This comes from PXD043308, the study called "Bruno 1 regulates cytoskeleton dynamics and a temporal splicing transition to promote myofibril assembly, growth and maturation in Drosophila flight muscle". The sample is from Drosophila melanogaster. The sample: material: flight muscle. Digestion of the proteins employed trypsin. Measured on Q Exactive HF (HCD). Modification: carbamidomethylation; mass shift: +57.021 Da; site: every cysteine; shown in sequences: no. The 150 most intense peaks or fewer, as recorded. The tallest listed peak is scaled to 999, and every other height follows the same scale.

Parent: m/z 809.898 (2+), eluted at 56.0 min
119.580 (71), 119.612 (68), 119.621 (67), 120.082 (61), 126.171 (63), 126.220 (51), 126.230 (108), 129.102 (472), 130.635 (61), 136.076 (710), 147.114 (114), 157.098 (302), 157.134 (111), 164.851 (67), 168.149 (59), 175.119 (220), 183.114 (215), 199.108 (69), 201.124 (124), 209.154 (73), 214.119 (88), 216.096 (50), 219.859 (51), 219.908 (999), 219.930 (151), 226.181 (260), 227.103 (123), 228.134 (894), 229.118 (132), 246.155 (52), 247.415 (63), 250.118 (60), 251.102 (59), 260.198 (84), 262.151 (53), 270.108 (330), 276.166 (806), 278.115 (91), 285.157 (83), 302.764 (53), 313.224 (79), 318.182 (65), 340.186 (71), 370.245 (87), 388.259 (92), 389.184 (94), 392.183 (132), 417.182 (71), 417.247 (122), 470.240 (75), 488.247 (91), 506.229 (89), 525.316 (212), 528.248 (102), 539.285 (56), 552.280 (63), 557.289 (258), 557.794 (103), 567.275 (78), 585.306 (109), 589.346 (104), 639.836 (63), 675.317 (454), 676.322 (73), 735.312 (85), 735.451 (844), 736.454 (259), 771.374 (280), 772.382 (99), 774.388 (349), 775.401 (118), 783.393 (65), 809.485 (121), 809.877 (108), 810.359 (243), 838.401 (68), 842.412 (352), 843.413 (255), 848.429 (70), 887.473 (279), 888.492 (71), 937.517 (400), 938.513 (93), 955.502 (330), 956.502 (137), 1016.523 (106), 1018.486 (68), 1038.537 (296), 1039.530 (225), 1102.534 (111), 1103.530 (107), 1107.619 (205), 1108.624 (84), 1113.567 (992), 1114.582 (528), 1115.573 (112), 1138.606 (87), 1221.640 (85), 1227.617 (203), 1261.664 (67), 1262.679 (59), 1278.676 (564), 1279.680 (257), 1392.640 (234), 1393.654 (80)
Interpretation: IDYNPEIVFHDTR
Conf.: 0.99
Chemical formula: C73H107N19O23
Matched intensity: 27%
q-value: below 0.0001
Peak assignments:
  136.076 immonium Y
  175.119 y1
  201.124 a2
  229.118 b2
  276.166 y2
  340.186 int PEI
  392.183 b3
  506.229 b4
  528.248 y4
  557.289 y9++
  557.794 y9++ iso1
  675.317 y5
  676.322 y5 iso1
  774.388 y6
  887.473 y7
  1016.523 y8
  1113.567 y9
  1227.617 y10
Probable second peptide in the scan: GVAIGNGLSDPLHQLK (2+, m/z 809.95): y1 147.114, b2 157.098, b3 228.134, y2 260.198, y3 388.259, y4 525.316, y6 735.451, y10 1107.619, y12 1278.676